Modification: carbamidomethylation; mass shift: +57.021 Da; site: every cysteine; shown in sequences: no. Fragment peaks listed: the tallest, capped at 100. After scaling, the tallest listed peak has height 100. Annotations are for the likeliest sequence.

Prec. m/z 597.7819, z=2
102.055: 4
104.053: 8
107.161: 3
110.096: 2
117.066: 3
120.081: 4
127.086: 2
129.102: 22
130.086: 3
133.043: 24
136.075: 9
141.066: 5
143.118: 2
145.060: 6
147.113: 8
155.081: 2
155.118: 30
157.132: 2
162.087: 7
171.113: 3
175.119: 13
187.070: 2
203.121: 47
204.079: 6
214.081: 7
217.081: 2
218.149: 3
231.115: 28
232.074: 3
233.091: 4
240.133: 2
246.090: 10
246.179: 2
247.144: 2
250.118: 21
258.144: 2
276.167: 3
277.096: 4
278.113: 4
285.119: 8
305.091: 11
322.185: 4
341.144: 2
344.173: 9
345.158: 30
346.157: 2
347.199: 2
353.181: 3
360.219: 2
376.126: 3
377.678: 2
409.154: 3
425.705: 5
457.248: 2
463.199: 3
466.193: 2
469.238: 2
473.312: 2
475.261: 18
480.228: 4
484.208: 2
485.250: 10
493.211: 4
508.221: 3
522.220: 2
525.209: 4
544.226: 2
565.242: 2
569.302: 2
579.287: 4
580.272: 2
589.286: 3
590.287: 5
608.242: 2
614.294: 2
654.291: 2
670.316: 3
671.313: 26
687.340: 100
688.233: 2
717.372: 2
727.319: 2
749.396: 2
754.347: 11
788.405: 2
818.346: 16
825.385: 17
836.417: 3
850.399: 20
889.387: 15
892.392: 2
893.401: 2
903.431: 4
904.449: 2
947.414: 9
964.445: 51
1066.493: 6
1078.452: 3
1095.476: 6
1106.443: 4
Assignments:
  175.12 y(1)
  276.17 y(2)
  347.20 y(3)
  475.26 y(4)
  590.29 y(5)
  687.34 y(6)
  344.17 y(6)++
  850.40 y(7)
  425.71 y(7)++
  964.45 y(8)
  1095.48 y(9)
  231.12 b(2)
  345.16 b(3)
  508.22 b(4)
  457.25 y(4)-H2O
  670.32 y(6)-NH3
  947.41 y(8)-NH3
  1078.45 y(9)-NH3
  203.12 a(2)
  480.23 a(4)
  246.09 int MN
  250.12 int NY-CO
  278.11 int NY
  341.14 int PDQ
  409.15 int MNY
  104.05 M immonium
  136.08 Y immonium
Best candidate: VMNYPDQATR, secure, 99%
Mods: none
Chemical formula: C50H79N15O17S
Calculated mass: 1193.5499 Da
Matched intensity: 53%
Bonds covered: 9 of 9
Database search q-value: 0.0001
Source protein: RAF-like serine/threonine-protein kinase PRAF (PRAF, A0A2R6XIK6)
Protein positions: 691-700
Taxon: Marchantia polymorpha
Measured neutral mass: 1193.549 Da
Stretches of unproven order: none

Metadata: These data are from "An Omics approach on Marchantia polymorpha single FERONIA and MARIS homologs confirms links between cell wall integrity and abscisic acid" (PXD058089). Organism of origin: Marchantia polymorpha. Recorded for this sample: run type: fraction series; material: thallus with rhizoids; pooled conditions: Tak-1, Tak-2, Mpfer-1, Mpmri-1; extract: strong cation exchange fractionation; fraction: SCX fraction 5. Digestion of the proteins employed trypsin. Fragmentation: HCD; instrument: Q Exactive Plus.